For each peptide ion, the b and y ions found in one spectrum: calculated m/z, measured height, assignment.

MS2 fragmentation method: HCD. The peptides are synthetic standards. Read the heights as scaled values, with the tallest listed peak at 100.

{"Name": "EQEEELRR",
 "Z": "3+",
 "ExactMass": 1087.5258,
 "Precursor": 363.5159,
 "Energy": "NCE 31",
 "mzs": [166.114,175.119,222.656,287.177,351.698,416.220],
 "intensities": [3.3,100.0,79.2,39.1,66.4,94.4],
 "assignment": ["y2++","y1","y3++","y4++","y5++","y6++"]}

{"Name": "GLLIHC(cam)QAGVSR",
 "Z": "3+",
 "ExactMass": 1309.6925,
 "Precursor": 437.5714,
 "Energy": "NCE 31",
 "mzs": [171.113,175.119,262.151,284.197,361.219,418.241,457.717,489.278,514.259,570.801,617.337,777.367,914.426],
 "intensities": [17.8,14.6,10.1,2.0,5.3,33.7,100.0,24.9,15.7,15.4,22.0,74.6,22.0],
 "assignment": ["b2","y1","y2","b3","y3","y4","y8++","y5","y9++","y10++","y6","y7","y8"]}

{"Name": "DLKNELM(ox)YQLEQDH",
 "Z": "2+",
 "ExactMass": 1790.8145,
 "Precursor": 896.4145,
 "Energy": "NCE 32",
 "mzs": [156.077,229.118,271.104,357.213,399.162,471.256,528.205,600.299,641.289,713.383,769.348,782.359,838.901,860.418,932.411,1079.446,1151.540,1192.530,1321.573,1435.616],
 "intensities": [100.0,4.4,42.4,8.5,26.5,22.3,37.5,26.1,36.6,14.7,12.4,28.0,18.5,12.8,37.6,24.5,3.8,13.6,6.5,9.5],
 "assignment": ["y1","b2","y2","b3","y3","b4","y4","b5","y5","b6","y6","y12++","y13++","b7","y7","y8","b9","y9","y10","y11"]}